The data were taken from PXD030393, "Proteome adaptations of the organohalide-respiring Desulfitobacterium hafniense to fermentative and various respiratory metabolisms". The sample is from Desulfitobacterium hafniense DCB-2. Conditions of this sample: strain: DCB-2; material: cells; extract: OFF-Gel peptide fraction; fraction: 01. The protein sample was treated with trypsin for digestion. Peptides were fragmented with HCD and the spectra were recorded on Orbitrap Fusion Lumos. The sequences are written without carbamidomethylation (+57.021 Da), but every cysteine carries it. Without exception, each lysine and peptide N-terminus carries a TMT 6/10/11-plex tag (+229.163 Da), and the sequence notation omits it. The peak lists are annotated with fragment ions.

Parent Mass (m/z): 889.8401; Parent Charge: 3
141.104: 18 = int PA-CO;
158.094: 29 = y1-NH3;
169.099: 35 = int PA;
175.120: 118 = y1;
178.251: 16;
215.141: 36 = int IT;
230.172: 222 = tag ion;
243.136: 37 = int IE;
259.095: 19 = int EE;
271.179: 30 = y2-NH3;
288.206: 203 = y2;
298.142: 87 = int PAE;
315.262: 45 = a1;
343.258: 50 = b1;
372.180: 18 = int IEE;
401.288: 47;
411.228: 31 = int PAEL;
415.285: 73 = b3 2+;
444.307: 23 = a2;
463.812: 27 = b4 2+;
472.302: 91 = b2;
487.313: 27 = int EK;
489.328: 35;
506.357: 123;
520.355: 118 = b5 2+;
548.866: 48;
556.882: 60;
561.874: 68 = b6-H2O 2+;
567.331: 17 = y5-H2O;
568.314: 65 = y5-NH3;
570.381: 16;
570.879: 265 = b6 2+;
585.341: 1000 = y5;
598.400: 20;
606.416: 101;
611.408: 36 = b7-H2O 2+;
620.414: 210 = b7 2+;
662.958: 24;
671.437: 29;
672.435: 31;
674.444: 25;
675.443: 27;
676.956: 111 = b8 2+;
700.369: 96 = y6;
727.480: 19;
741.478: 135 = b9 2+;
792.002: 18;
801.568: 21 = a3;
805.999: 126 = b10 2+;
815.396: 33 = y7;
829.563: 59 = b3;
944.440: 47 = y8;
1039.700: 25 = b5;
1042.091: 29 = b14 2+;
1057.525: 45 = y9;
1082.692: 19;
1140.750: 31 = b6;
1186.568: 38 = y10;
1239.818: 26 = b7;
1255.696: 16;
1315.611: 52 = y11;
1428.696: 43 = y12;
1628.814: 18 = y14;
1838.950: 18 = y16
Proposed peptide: IEKPITVIEEIEDDPAELR 99%
Modified residues: only the fixed ones; Chemical formula: C113[13C]8H201N25[15N]2O39; Matched intensity: 85%; Bonds covered: 16 of 18; Protein: Translation initiation factor IF-2 (infB, Q24UI6); Position in protein: 452-470; Protein's organism: Desulfitobacterium hafniense